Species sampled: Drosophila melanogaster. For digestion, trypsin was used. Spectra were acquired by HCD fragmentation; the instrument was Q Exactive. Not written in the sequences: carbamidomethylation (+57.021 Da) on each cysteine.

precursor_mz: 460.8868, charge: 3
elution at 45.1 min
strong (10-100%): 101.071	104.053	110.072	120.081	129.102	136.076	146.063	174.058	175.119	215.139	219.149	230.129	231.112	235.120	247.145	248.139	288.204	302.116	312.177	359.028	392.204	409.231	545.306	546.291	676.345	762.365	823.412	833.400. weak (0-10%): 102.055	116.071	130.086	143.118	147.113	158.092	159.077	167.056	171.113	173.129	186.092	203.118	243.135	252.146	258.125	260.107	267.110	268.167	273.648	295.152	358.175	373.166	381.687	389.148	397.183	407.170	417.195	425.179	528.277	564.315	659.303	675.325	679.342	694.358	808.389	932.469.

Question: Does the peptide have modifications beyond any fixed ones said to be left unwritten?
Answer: Yes. The peptide carries the following: acetylation on the N-terminus.

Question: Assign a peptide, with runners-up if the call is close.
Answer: [+42.0106]-MQFVASEHPHR [0.99]

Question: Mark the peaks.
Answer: 120.081: F immonium; 409.231: y3; 175.119: y1; 110.072: H immonium; 219.149: internal FV-CO; 146.063: a1; 104.053: M immonium; 101.071: Q immonium; 833.400: y7; 546.291: y4; 174.058: b1; 762.365: y6; 235.120: internal HP; 392.204: y3-NH3; 247.145: internal FV; 312.177: y2; 302.116: b2; 158.092: y1-NH3; 102.055: E immonium; 675.325: y5; 143.118: internal VA-CO; 932.469: y8; 295.152: y2-NH3; 425.179: internal ASEH; 171.113: internal VA; 528.277: y4-H2O; 273.648: y4(2+); 159.077: internal AS; 267.110: internal EH; 381.687: y6(2+)

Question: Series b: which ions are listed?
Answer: b1 and b2.

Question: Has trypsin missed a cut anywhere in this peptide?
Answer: No missed cleavages.

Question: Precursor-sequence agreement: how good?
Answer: The m/z calculates to 460.8874, so the error is -1.4 ppm.

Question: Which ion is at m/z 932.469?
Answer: It is y8 at m/z 932.469: the last 8 residues (VASEHPHR), charge 1+.